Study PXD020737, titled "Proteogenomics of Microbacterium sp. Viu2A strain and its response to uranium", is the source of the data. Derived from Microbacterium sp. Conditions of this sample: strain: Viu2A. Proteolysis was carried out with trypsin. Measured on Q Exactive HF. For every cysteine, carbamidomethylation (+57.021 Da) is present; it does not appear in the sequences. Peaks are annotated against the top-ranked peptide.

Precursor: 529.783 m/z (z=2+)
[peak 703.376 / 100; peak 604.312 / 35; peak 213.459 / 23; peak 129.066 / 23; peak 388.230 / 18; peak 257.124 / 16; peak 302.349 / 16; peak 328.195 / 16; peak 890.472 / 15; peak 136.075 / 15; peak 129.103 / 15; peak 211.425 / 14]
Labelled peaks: 388.23 -> y4 | 604.31 -> y6 +TD | 703.38 -> y7 +V | 129.07 -> b2 +GA | 257.12 -> b4 +AG
Matches:
1. GAAGVVTDGGVR 90%
Cleavages seen: 5 of 11
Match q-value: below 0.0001